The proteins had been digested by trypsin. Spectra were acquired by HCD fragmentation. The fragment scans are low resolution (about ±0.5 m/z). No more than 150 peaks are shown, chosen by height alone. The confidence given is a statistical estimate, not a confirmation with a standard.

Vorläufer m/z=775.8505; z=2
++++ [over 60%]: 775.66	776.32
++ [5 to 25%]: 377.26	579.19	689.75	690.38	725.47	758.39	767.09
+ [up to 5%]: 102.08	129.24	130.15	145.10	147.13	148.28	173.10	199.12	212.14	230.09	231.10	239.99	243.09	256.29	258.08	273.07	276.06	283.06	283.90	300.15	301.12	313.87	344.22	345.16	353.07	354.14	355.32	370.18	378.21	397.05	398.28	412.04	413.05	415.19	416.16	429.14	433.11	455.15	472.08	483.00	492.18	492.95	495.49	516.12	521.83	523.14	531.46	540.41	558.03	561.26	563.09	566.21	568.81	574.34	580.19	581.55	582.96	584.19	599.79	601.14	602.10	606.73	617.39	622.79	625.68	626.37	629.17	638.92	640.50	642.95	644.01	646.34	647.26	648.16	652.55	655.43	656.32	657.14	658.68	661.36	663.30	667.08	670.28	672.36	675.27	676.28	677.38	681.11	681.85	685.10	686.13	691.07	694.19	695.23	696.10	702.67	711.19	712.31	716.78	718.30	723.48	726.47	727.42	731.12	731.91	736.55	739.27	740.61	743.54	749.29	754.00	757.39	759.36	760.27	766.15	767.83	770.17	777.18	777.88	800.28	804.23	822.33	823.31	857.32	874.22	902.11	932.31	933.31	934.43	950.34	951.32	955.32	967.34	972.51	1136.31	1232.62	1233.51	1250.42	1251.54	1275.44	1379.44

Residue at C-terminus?
The residue is lysine (K).

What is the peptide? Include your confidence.
TAGANGEQKDSDTEK (very high)

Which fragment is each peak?
ion	m/z
y1	147.13
y2	276.06
y3	377.26
y4	492.18
y5	579.19
y6	694.19
y7	822.33
y8	950.34
y11	1250.42
y11++	625.68
y12++	661.36
y13++	689.75
y14++	725.47
b2	173.10
b3	230.09
b4	301.12
b5	415.19
b7	601.14
b9	857.32
b10	972.51
b13	1275.44
y2-H2O	258.08
y5-H2O	561.26
y6-H2O	676.28
b3-H2O	212.14
b4-H2O	283.06
b6-NH3	455.15
b7-NH3	584.19
a2	145.10
a4	273.07
parent-H2O++	767.09
parent-NH3++	767.83
y3 iso1	378.21
b5 iso1	416.16
y5 iso1	580.19
y6 iso1	695.23
y7 iso1	823.31
y8 iso1	951.32
y11 iso1	1251.54

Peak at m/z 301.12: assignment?
That's b4 at m/z 301.12, in other words the first 4 residues (TAGA), charge 1+.

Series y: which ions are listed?
y1, y2, y3, y4, y5, y6, y7, y8, y11, y12, y13 and y14.